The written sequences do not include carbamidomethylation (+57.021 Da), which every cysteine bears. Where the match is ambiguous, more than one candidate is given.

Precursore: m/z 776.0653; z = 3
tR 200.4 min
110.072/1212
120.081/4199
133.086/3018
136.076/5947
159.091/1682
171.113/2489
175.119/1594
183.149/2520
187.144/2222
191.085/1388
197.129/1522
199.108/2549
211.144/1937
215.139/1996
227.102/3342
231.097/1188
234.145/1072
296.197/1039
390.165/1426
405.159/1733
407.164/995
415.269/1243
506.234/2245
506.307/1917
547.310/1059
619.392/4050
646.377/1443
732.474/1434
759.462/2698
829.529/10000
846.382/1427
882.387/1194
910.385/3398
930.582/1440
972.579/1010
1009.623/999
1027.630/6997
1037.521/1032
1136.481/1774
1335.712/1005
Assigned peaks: 175.119 -> y1 +R, 506.307 -> y4 +AFL, 619.392 -> y5 +L, 732.474 -> y6 +I, 829.529 -> y7 +P, 415.269 -> y7²⁺, 930.582 -> y8 +T, 1027.630 -> y9 +P, 405.159 -> b3 +M(+15.99)AW, 910.385 -> b8, 1136.481 -> b10 +PE, 1009.623 -> y9-H2O, 191.085 -> a2, 882.387 -> a8, 171.113 -> int(PT-CO), 183.149 -> int(PI-CO), 197.129 -> int(VP), 199.108 -> int(PT), 211.144 -> int(PI), 227.102 -> int(PE), 390.165 -> int(PEY), 407.164 -> int(PDHG), 506.234 -> int(PDHGV), 110.072 -> H immonium, 120.081 -> F immonium, 136.076 -> Y immonium, 159.091 -> W immonium
Peptide: M(+15.99)AWPDHGVPEYPTPILAFLR
Match probability: 99%
Bond coverage: 10 of 19; Source protein: Receptor-type tyrosine-protein phosphatase F (PTPRF, P10586); Organism: Homo sapiens; Order not fixed by the main ion series: M1-W3, P4-V8, P9-E10, A17-L19

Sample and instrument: Sample from Homo sapiens. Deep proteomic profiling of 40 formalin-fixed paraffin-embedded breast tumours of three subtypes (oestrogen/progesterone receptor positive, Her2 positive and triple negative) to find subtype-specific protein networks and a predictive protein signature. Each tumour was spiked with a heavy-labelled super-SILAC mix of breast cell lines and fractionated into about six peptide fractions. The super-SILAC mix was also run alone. Sample details: material: breast tumour tissue (FFPE) spiked with super-SILAC mix. Fragment ions were generated by HCD.